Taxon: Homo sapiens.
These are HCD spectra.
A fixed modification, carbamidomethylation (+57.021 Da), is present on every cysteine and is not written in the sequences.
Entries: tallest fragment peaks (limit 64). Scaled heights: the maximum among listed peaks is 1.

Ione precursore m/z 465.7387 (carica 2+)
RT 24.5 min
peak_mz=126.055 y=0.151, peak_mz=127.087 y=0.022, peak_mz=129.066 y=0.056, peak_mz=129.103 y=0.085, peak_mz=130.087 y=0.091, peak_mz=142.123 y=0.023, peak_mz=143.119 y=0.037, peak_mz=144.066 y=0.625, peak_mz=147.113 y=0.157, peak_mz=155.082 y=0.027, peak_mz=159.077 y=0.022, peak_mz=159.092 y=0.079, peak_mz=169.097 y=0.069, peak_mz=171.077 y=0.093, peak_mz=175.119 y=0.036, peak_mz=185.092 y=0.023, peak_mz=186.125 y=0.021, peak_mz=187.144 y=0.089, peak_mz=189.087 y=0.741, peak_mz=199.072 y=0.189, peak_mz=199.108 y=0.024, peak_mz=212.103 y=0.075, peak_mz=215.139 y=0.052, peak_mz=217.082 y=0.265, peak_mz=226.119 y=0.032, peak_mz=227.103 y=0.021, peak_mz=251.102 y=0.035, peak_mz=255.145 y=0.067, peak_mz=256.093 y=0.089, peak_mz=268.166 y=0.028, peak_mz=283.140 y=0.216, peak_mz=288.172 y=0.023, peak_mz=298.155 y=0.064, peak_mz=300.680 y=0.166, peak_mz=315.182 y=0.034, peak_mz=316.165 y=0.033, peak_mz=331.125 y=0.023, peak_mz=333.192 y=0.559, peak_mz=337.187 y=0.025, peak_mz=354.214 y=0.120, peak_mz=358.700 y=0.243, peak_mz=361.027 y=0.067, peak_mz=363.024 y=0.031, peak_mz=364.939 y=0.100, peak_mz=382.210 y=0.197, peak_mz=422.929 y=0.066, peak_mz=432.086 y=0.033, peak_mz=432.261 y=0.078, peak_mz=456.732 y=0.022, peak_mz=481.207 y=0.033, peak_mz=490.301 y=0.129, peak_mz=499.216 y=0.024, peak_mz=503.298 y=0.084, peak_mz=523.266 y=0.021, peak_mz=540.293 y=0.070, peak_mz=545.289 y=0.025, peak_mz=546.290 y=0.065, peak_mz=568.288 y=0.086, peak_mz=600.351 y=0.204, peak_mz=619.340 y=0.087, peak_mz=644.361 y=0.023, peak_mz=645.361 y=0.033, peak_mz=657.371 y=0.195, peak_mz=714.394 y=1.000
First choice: DTGGPAVWK
Probability correct: 99%
Elemental formula: C42H63N11O13 | Monoisotopic mass: 929.4607 Da | Bond coverage: 7 of 8 | Protein match: Interferon regulatory factor 9 (IRF9, Q00978) | Protein positions: 73-81 | Species: Homo sapiens | Observed mass: 929.463 Da | Stretches of unproven order: D1-T2
Peak labels:
ion	m/z
y1	147.113
y2	333.192
y3	432.261
y4	503.298
y5	600.351
y5++	300.680
y6	657.371
y7	714.394
b2	217.082
b4	331.125
b6	499.216
y1-H2O	129.103
y1-NH3	130.087
y2-H2O	315.182
y2-NH3	316.165
b2-H2O	199.072
b3-H2O	256.093
b6-H2O	481.207
a2	189.087
precursor-H2O++	456.732
GP-CO internal	127.087
GP internal	155.082
TG internal	159.077
PA internal	169.097
GGP internal	212.103
GPA internal	226.119
PAV internal	268.166
GGPA internal	283.140
immonium W	159.092